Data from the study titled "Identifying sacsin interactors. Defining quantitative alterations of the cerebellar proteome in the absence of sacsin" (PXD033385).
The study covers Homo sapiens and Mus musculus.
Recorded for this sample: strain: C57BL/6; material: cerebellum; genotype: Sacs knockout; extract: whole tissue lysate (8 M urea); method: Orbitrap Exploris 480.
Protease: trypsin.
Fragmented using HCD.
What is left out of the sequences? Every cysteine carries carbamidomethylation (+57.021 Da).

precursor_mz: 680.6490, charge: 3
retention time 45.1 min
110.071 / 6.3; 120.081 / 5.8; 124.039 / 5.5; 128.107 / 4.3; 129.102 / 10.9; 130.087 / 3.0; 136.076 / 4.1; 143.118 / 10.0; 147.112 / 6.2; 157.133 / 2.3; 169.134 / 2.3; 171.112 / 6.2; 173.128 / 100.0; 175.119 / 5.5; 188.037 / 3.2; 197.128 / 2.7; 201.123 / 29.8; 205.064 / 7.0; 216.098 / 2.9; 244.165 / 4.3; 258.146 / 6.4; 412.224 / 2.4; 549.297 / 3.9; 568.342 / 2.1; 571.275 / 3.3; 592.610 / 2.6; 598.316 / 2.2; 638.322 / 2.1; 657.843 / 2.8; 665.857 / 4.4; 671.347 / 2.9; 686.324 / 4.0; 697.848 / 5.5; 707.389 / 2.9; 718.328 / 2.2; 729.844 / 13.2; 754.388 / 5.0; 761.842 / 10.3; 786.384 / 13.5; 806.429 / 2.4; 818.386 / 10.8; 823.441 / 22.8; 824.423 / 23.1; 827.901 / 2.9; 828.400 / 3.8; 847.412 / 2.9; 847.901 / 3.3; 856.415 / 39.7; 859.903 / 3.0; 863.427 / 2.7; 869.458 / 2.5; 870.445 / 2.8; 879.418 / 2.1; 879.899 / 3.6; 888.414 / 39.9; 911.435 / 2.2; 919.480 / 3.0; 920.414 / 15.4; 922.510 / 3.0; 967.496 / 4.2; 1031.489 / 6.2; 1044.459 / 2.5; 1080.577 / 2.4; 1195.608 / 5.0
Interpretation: TVGM(ox)LSNM(diox)ISFYDMARR
ID confidence: 25%
Close rivals: TVGM(ox)LSNMISFYDM(diox)ARR (confidence 15%)
Annotation, assuming the first: 173.128: a2 | 888.414: y15-CH4SO++ | 201.123: b2 | 920.414: y15++ | 818.386: y13++ | 761.842: y12++ | 258.146: b3 | 120.081: immonium F | 175.119: y1 | 136.076: immonium Y | 571.275: y9-NH3++ | 718.328: y11++